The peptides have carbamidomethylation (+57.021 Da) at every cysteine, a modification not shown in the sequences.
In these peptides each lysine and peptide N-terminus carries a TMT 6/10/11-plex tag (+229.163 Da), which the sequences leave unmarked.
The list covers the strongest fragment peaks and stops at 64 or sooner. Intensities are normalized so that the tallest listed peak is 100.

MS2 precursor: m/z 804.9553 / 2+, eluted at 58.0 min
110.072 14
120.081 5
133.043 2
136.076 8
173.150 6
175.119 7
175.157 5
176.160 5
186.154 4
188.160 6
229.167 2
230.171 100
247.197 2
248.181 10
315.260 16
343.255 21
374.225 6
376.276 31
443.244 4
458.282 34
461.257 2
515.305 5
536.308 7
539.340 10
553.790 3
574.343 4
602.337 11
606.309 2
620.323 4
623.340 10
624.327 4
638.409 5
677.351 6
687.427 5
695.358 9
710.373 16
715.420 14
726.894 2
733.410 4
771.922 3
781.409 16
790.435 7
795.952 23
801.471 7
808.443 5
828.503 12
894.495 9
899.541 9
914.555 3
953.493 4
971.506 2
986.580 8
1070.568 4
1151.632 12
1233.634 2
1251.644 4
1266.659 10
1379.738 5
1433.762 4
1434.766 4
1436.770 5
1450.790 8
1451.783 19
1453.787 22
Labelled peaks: 376.276 -> y1+, 536.308 -> y2+, 623.340 -> y3+, 710.373 -> y4+, 781.409 -> y5+, 894.495 -> y6+, 1151.632 -> y9+, 1266.659 -> y10+, 343.255 -> b1+, 458.282 -> b2+, 515.305 -> b3+, 602.337 -> b4+, 715.420 -> b5+, 828.503 -> b6+, 899.541 -> b7+, 986.580 -> b8+, 1233.634 -> b10+, 606.309 -> y3-NH3+, 315.260 -> a1+, 574.343 -> a4+, 687.427 -> a5+, 795.952 -> prec-H2O++, 133.043 -> Imm-C(cam), 230.171 -> whole tag
Sequences that fit:
1) LDGSLLASSCK - 0.99
Chemical formula: C63[13C]8H123N15[15N]2O22S
Theoretical neutral mass: 1607.8958 Da
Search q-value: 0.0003
From protein: Coronin (CORO7, I3JCE2)
Position in protein: 181-191
Protein's organism: Oreochromis niloticus
Precursor neutral mass: 1607.896 Da
Order taken from the database: none

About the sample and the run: The sample is from Oreochromis niloticus niloticus. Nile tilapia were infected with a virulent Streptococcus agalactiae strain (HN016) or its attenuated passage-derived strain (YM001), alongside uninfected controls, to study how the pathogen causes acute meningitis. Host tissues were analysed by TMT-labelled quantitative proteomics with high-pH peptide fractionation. Tissue lysis in urea/SDS, reduction, alkylation, trypsin digestion, TMT labelling, pooling, high-pH reversed-phase fractionation, then nanoLC C18 with Q Exactive MS/MS (m/z 350-1300). Sample details: fraction: 5. Digest: trypsin. Peptides were fragmented with HCD and the spectra were recorded on Q Exactive.